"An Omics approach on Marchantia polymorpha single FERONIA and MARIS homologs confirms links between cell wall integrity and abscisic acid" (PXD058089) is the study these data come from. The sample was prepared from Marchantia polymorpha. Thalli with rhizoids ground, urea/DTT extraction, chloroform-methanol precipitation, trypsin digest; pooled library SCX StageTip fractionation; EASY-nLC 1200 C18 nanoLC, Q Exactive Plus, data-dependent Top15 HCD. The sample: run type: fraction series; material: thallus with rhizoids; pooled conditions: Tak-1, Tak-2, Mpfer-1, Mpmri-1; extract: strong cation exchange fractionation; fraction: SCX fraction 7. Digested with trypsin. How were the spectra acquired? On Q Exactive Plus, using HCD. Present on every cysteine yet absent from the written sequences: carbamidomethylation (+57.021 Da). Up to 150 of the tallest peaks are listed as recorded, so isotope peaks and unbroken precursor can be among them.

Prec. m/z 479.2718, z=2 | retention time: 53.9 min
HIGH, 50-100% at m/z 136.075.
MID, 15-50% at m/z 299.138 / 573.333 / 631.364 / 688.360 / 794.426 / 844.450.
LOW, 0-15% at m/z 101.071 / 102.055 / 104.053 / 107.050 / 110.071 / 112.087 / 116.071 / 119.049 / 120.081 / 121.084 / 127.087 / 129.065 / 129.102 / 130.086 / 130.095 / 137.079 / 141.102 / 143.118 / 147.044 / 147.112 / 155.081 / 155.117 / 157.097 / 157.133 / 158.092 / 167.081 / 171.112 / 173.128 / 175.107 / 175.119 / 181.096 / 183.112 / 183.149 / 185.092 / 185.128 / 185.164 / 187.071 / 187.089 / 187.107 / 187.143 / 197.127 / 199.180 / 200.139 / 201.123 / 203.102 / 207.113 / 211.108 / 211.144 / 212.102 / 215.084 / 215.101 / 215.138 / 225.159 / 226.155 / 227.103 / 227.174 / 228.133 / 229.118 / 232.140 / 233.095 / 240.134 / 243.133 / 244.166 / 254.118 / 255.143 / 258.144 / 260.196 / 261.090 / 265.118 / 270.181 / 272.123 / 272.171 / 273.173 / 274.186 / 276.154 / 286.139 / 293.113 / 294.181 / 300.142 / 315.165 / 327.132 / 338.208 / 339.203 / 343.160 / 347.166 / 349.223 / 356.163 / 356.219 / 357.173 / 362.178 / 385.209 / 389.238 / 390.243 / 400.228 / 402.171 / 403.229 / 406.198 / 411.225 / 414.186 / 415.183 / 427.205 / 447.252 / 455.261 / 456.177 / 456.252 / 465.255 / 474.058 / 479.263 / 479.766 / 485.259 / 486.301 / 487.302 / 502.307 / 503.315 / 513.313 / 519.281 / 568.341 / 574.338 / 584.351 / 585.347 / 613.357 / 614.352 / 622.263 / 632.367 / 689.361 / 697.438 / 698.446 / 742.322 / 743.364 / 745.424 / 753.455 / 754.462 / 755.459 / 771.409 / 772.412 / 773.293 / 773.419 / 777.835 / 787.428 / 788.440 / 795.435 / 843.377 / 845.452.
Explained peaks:
- E immonium, 102.055
- R-NH3 immonium, 112.087
- a2, 143.118
- y1-NH3, 158.092
- b2, 171.112
- y1, 175.119
- b3, 270.181
- int(GVD), 272.123
- y2, 274.186
- int(VDA), 286.139
- int(GVDA), 343.160
- b4, 385.209
- y3, 403.229
- int(DAVE), 415.183
- y5, 573.333
- y5 isotope, 574.338
- y6, 688.360
- y6 isotope, 689.361
- y7, 787.428
- y8, 844.450
- y8 isotope, 845.452
First choice: LGVDAVEVR (0.99)
Mods: none
Share of listed intensity explained: 26%
Source protein: glutaminase (AXG93_1617s1070, A0A176W7M0)
Location: 22-30
Organism: Marchantia polymorpha
Neutral mass: 956.529 Da
Probable second peptide in the scan: YYEILEK/2 at m/z 479.25, with y1 147.112, y2 276.154, b2 327.132, y3 389.238, b3 456.177, y5 631.364, y6 794.426